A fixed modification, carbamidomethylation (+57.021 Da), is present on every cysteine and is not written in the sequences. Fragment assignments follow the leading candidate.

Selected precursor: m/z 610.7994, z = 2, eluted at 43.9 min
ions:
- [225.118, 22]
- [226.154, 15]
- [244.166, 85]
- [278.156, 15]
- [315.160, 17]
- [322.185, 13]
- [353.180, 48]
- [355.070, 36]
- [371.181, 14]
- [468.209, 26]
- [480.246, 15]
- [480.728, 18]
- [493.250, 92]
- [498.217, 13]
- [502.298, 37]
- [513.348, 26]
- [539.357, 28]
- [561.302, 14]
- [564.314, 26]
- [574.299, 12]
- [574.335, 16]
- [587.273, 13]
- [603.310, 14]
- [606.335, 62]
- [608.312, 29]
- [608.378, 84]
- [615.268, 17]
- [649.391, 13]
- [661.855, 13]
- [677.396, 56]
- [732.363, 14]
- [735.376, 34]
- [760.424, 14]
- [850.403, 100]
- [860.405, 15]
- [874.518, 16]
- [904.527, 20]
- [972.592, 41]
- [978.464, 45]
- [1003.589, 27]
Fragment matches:
| m/z | ion |
|---|---|
| 322.185 | y2 +FR |
| 493.250 | y4 +GN |
| 606.335 | y5 +L |
| 735.376 | y6 +E |
| 850.403 | y7 +D |
| 978.464 | y8 +Q |
| 480.728 | y8-H2O²⁺ |
| 353.180 | b3-H2O |
| 468.209 | b4-H2O |
Proposed sequence: ELQDELGNFR, 0.99
Theoretical neutral mass: 1219.5833 Da | Precursor mass error: +0.8 ppm | Bond coverage: 6 of 9 | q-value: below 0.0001 | Neutral mass: 1219.584 Da

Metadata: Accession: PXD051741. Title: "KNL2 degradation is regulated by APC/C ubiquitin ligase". Sample source (organism): Arabidopsis thaliana. Recorded for this sample: extract: IgG bead affinity purification, in-gel tryptic digest. Proteolysis was carried out with trypsin. For these measurements the instrument was maXis.